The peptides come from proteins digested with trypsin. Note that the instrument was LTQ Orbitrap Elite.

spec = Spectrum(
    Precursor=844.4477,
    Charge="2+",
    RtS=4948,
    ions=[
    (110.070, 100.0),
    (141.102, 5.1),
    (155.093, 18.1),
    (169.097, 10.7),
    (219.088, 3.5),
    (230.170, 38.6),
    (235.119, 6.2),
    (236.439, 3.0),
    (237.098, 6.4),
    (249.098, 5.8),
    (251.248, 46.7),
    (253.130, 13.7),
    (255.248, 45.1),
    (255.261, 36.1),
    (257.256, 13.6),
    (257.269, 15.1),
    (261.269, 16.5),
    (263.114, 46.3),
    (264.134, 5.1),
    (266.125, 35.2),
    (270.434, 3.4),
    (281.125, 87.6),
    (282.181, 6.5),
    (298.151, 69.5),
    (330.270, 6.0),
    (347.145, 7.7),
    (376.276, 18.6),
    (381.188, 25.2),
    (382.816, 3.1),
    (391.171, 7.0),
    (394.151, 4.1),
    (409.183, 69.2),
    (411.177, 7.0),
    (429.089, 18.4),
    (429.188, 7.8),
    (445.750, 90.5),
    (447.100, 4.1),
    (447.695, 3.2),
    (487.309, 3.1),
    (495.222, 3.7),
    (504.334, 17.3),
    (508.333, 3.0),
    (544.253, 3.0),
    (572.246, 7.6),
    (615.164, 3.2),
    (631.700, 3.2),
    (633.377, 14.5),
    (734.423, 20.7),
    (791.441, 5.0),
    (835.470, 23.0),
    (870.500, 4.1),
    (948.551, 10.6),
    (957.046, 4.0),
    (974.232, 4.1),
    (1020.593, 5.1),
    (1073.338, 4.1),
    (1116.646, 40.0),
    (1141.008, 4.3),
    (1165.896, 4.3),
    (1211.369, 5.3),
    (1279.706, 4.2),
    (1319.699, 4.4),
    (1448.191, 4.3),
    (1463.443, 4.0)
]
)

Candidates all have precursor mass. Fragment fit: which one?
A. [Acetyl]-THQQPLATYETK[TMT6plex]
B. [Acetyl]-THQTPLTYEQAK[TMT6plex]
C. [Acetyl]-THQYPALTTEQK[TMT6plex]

Selected: C, [Acetyl]-THQYPALTTEQK[TMT6plex].

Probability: 0.99
Ions assigned: imm(H) (110.070), internal-PA-CO (141.102), internal-PA (169.097), whole tag (230.170), a2 (253.130), b2-H2O (263.114), internal-HQ (266.125), b2 (281.125), internal-PAL (282.181), y1 (376.276), a3 (381.188), b3-H2O (391.171), b3 (409.183), internal-HQY (429.188), y2-NH3 (487.309), y2 (504.334), a4 (544.253), b4 (572.246), y3 (633.377), y4 (734.423), y5 (835.470), y6 (948.551), y8 (1116.646), y9 (1279.706)